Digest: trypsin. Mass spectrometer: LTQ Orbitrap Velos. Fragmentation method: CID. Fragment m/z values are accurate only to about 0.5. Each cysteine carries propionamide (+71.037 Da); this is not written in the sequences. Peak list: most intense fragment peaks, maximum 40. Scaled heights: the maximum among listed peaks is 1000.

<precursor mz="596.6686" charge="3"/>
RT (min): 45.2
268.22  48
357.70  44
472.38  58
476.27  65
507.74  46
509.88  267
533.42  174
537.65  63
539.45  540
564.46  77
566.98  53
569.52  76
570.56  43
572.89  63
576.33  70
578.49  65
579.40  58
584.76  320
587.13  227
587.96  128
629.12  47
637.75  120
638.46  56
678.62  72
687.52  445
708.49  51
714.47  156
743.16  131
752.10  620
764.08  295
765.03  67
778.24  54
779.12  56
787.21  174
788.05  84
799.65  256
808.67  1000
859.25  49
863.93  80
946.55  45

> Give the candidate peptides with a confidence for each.
ATLEVM[+15.9949]LATKPTEVIR
Estimated probability: 0.99
Runners-up: n/a

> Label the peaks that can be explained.
b3-H2O 268.22; y6++ 357.70; y8++ 472.38; y9++ 507.74; y14-H2O+++ 533.42; y14+++ 539.45; y10++ 564.46; y11++ 637.75; y12++ 687.52; y6 714.47; y13++ 752.10; y14-H2O++ 799.65; y14++ 808.67; y15++ 859.25; b9 946.55

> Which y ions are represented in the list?
y6, y8, y9, y10, y11, y12, y13, y14 and y15.